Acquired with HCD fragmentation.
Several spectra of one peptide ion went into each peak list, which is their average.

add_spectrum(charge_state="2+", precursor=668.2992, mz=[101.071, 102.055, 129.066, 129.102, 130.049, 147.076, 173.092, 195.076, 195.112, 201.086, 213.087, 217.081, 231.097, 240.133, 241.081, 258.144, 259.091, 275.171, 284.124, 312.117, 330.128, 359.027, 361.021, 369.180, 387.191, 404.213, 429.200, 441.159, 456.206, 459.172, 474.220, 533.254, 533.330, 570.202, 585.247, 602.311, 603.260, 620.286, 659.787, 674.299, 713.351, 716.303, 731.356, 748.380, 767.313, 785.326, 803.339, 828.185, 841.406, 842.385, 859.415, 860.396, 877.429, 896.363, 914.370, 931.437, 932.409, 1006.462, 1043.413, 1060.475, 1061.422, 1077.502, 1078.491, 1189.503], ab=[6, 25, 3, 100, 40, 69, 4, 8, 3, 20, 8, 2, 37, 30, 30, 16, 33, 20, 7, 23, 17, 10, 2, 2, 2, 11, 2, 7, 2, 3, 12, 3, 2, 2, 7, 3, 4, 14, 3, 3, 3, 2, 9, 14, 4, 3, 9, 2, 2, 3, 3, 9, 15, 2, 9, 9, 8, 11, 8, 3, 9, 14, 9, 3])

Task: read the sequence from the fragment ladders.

Since the precursor at m/z 668.2992 has charge 2+, its neutral mass is 1334.584 Da.

y series, C-terminal residue first, counted from water plus a proton (19.018):
y1 147.076: +128.058 = Q
y2 275.171: +128.095 = K
y3 404.213: +129.042 = E
y4 533.254: +129.041 = E
y5 620.286: +87.032 = S
y6 748.380: +128.094 = K
y7 877.429: +129.049 = E
y8 1006.462: +129.033 = E
y9 1077.502: +71.040 = A
From the last y ion up to MH+: 258.09 = a mass that would fit E + E

b series (read from the N-terminus; start 1.007, a proton):
b2 259.091: +258.084 = a mass that would fit E + E
b3 330.128: +71.037 = A
b4 459.172: +129.044 = E
b6 716.303: +257.131 = maybe A + W, or E + K, or R + T; order not shown
b7 803.339: +87.036 = S
b9 1061.422: +258.083 = a mass that would fit E + E
From the last b ion to the whole peptide (MH+ - H2O): 256.16 = maybe K + Q; order not shown

Combined: {258.084}AEEKSEEKQ. These steps give only the mass of each gap.

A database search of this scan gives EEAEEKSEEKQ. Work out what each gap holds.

Gap 258.084 -> EE (258.085)
The whole peptide comes to 1334.584 Da, against 1334.584 measured.

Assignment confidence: 0.99
Peak identities: 101.071 Q immonium, 102.055 a1+, 129.066 y1-H2O+, 130.049 y1-NH3+, 147.076 y1+, 173.092 EA-CO internal, 201.086 EA internal, 217.081 SE internal, 231.097 a2+, 241.081 b2-H2O+, 258.144 y2-NH3+, 259.091 b2+, 275.171 y2+, 312.117 b3-H2O+, 330.128 b3+, 369.180 EEK-H2O internal, 387.191 EEK internal, 404.213 y3+, 441.159 b4-H2O+, 459.172 b4+, 474.220 EEKS internal, 533.254 y4+, 570.202 b5-H2O+, 603.260 y5-NH3+, 620.286 y5+, 659.787 parent-NH3++, 716.303 b6+, 731.356 y6-NH3+, 748.380 y6+, 785.326 b7-H2O+, 803.339 b7+, 859.415 y7-H2O+, 860.396 y7-NH3+, 877.429 y7+, 914.370 b8-H2O+, 1006.462 y8+, 1043.413 b9-H2O+, 1060.475 y9-NH3+, 1061.422 b9+, 1077.502 y9+, 1078.491 y9+ M+1